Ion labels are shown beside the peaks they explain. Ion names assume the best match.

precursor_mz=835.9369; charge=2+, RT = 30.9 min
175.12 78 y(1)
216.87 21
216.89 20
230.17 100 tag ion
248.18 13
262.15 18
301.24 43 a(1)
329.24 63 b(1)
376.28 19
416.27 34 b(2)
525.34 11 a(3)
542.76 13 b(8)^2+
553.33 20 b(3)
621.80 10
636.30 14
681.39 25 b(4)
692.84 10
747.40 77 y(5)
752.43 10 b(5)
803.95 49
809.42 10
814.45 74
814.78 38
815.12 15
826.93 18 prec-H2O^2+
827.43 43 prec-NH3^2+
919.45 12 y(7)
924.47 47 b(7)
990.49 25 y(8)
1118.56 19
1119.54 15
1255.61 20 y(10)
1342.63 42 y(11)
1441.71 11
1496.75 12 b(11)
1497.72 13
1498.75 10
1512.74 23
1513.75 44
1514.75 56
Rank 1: [+229.1629]-VSHQAGDC[+57.0215]WLIR
Reliability: confident
Next best: nothing close
Modifications: a TMT 6/10/11-plex tag on the N-terminus and carbamidomethylation on C8
Molecular formula: C70[13C]4H116N21[15N]O20S
Precursor error: +1.9 ppm
Bond coverage: 8 of 11
From protein: Major vault protein (Mvp, Q62667)
Position in protein: 349-360
Species: Rattus norvegicus
Order not fixed by the main ion series: G6-D7, W9-I11

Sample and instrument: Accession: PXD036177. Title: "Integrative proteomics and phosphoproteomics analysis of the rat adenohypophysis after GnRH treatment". Origin (species): Rattus norvegicus. Sample conditions: material: adenohypophysis; multiplexed conditions: negative control and GnRH (gonadorelin) treated. The digesting enzyme was trypsin. Instrument and fragmentation method: Q Exactive HF, HCD.